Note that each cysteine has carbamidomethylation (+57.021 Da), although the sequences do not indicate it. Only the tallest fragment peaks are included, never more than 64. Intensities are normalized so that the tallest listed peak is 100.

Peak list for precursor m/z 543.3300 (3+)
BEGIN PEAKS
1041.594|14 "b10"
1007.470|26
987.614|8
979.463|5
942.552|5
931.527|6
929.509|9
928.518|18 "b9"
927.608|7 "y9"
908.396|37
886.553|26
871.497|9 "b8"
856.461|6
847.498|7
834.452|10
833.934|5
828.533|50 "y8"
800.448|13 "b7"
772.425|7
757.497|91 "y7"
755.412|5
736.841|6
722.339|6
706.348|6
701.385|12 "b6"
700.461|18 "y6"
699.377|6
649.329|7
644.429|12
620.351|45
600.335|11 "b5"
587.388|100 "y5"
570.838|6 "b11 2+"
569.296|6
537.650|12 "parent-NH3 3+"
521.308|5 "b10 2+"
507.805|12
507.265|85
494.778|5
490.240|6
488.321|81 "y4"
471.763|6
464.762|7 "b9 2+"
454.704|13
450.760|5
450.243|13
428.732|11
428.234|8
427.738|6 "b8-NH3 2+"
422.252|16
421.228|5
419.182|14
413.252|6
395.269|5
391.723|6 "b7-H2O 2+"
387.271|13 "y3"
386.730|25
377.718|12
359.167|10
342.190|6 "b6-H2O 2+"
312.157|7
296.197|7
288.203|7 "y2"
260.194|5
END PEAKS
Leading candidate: KDDKLTVAGIVTVLR
P(correct): 0.99
Modified residues: none
Theoretical neutral mass: 1626.9669 Da
Cleavages seen: 9 of 14
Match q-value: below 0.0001
Measured neutral mass: 1626.968 Da
Order not shown by the fragments: K1-L5, L14-R15

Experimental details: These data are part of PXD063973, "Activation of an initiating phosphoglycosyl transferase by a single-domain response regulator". The sample was sourced from Myxococcus xanthus DK 1622. Experimental condition: strain: DK1622 background; material: cells. Proteins were cut into peptides with trypsin. Measured on Orbitrap Exploris 480 (HCD).